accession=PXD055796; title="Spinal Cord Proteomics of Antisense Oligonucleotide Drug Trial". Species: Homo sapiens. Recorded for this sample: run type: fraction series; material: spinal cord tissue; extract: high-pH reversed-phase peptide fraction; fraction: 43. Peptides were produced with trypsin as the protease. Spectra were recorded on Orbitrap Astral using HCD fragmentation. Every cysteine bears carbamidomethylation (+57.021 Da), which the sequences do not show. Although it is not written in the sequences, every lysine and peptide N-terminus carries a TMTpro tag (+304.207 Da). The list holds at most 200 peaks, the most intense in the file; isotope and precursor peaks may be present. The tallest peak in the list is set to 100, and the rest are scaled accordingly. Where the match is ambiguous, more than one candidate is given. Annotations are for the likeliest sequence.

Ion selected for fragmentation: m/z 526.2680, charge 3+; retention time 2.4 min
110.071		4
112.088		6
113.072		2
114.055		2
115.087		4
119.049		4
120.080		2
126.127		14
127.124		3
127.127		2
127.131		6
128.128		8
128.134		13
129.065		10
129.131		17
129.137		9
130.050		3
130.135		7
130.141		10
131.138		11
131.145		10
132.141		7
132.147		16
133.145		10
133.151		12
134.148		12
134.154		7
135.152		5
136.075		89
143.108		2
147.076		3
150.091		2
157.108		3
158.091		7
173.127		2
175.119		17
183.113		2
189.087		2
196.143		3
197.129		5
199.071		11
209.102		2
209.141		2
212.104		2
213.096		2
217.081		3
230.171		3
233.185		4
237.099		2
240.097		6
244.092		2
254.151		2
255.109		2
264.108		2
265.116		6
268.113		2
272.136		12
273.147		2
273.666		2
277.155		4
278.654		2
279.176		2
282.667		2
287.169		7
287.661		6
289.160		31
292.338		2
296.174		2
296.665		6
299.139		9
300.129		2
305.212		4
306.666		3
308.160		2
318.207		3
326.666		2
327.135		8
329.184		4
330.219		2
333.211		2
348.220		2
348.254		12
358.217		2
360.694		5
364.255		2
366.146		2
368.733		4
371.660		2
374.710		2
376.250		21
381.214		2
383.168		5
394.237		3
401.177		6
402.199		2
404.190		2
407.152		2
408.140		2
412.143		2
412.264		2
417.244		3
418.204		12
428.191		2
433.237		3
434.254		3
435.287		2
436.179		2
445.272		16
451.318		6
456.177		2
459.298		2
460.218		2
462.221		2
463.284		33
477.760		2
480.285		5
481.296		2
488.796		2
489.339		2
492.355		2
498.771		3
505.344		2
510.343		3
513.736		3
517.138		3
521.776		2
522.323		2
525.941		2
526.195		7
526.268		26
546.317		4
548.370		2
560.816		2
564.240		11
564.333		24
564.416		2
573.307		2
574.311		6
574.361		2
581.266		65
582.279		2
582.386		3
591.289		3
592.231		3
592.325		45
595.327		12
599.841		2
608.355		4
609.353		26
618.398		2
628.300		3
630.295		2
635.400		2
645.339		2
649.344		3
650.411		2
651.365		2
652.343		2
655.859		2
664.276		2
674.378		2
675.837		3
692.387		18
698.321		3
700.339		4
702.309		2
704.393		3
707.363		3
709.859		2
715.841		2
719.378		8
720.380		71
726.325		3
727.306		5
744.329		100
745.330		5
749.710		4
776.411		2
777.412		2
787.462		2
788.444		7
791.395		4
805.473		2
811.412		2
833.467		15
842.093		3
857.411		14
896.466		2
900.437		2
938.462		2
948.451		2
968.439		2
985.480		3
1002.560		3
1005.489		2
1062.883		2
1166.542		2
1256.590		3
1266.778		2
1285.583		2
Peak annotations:
* 175.12 = y(1) +R
* 289.16 = y(2) +N
* 418.20 = y(3) +E
* 581.27 = y(4) +Y
* 744.33 = y(5) +Y
* 857.41 = y(6) +I
* 985.48 = y(7) +Q
* 376.25 = b(1) +A
* 463.28 = b(2) +S
* 592.33 = b(3) +E
* 720.38 = b(4) +Q
* 833.47 = b(5) +I
* 157.11 = y(1)-H2O
* 158.09 = y(1)-NH3
* 272.14 = y(2)-NH3
* 401.18 = y(3)-NH3
* 564.24 = y(4)-NH3
* 726.33 = y(5)-H2O
* 727.31 = y(5)-NH3
* 968.44 = y(7)-NH3
* 445.27 = b(2)-H2O
* 574.31 = b(3)-H2O
* 348.25 = a(1)
* 435.29 = a(2)
* 564.33 = a(3)
* 692.39 = a(4)
* 805.47 = a(5)
* 526.27 = prec(3+)
* 189.09 = internal SE-CO
* 199.07 = internal SE-H2O
* 217.08 = internal SE
* 244.09 = internal EN
* 277.16 = internal IY
* 299.14 = internal YY-CO
* 327.14 = internal YY
* 407.15 = internal YEN
* 456.18 = internal YYE
* 112.09 = immonium R-NH3
* 136.08 = immonium Y
* 305.21 = intact tag
* 126.13 = reporter
* 127.12 = reporter
* 127.13 = reporter
* 127.13 = reporter
* 128.13 = reporter
* 128.13 = reporter
* 129.13 = reporter
* 129.14 = reporter
* 130.14 = reporter
* 130.14 = reporter
* 131.14 = reporter
* 131.15 = reporter
* 132.14 = reporter
* 132.15 = reporter
* 133.15 = reporter
* 133.15 = reporter
* 134.15 = reporter
* 134.15 = reporter
* 135.15 = reporter
* 745.33 = y(5) 13C
First choice: ASEQIYYENR - almost certain, 99%
Precursor mass error: -2.0 ppm
Source protein: Anthrax toxin receptor 1 (ANTXR1, Q9H6X2)
Protein positions: 127-136
Taxon: Homo sapiens